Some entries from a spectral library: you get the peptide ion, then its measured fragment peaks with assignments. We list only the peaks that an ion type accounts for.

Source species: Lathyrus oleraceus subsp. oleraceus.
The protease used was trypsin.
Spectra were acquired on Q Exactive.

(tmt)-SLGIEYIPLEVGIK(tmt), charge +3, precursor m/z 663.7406
```text
136.076 / 447 Y immonium
183.149 / 321 internal IP-CO
201.123 / 61 internal EV-CO
211.144 / 212 internal IP
215.139 / 20 internal IE-CO
229.118 / 21 internal EV
230.170 / 321 intact tag
243.133 / 28 internal IE
317.202 / 54 b1
340.186 / 182 internal PLE
376.275 / 541 y1
430.286 / 107 b2
487.308 / 329 b3
489.359 / 194 y2
546.380 / 451 y3
572.395 / 86 a4
600.391 / 291 b4
645.450 / 181 y4
701.437 / 147 a5
729.434 / 1000 b5
774.493 / 99 y5
864.505 / 87 a6
892.499 / 532 b6
984.632 / 94 y7
1005.581 / 146 b7
```
Probability: 0.99

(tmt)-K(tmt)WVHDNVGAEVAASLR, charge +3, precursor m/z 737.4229
```text
110.072 / 249 H immonium
175.119 / 326 y1
230.170 / 454 intact tag
253.093 / 106 internal HD
258.108 / 64 internal GAE
271.177 / 65 y2-NH3
288.203 / 46 y2
367.136 / 49 internal HDN
375.234 / 45 y3
446.272 / 57 y4
517.307 / 70 y5
559.434 / 240 a1
587.428 / 518 b1
616.377 / 267 y6
745.415 / 77 y7
745.511 / 651 a2
773.508 / 632 b2
816.461 / 85 y8
844.582 / 495 a3
872.576 / 504 b3
873.479 / 498 y9
972.546 / 153 y10
981.640 / 293 a4
1009.634 / 253 b4
1069.567 / 72 y11-NH3
1086.590 / 425 y11
1124.661 / 1000 b5
1201.619 / 236 y12
1210.710 / 141 a6
1221.677 / 88 b6-NH3
1238.703 / 614 b6
1309.781 / 241 a7
1337.773 / 130 b7
1338.676 / 164 y13
1394.794 / 318 b8
1437.744 / 53 y14
1437.837 / 59 a9
1465.828 / 158 b9
1566.878 / 79 a10
1594.874 / 384 b10
2210.246 / 123 precursor
```
Probability: 0.99

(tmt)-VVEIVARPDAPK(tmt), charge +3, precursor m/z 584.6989
```text
230.170 / 1000 intact tag
301.243 / 173 a1
329.238 / 179 b1
342.201 / 42 internal VEI
376.275 / 563 y1
428.306 / 120 b2
473.328 / 360 y2
498.824 / 50 b7++
529.354 / 63 a3
544.366 / 254 y3
557.350 / 350 b3
670.433 / 275 b4
756.446 / 168 y5
769.503 / 126 b5
840.537 / 69 b6
1208.719 / 435 b9
```
Probability: 0.99